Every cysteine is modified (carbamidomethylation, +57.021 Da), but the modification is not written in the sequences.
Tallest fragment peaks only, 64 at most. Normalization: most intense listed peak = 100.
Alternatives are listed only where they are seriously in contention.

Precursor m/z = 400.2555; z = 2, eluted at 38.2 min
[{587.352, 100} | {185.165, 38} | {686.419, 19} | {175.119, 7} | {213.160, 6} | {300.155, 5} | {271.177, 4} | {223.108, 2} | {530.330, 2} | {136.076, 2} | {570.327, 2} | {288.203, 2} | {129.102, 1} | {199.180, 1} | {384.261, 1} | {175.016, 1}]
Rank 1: LVGEIIR
Confidence: 0.99
Also possible: n/a
Mods: none | Monoisotopic mass: 798.4963 Da | Cleavages seen: 5 of 6 | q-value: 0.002 | Protein: V-type proton ATPase catalytic subunit A (vapA, Q76NM6) | Residues: 43-49 | Taxon: Plasmodium falciparum | Neutral mass: 798.496 Da | Order taken from the database: E4-I5
What each peak is:
| m/z | ion |
|---|---|
| 175.119 | y1 |
| 185.165 | a2 |
| 213.160 | b2 |
| 271.177 | y2-17 |
| 288.203 | y2 |
| 300.155 | internal GEI |
| 384.261 | y3-17 |
| 530.330 | y4 |
| 570.327 | y5-17 |
| 587.352 | y5 |
| 686.419 | y6 |

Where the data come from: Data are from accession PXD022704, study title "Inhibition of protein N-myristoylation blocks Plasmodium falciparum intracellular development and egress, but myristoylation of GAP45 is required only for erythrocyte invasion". Sample origin: Plasmodium falciparum 3D7. Conditions of this sample: strain: 3D7; material: schizont-stage parasites (saponin-lysed infected erythrocytes); treatment: vehicle (DMSO); time: 11 hours labelling, 34 to 45 hours post-invasion; medium: RPMI 1640 with Albumax II; extract: YnMyr-labelled proteins, neutravidin enriched. Protease: trypsin. Instrument = Q Exactive.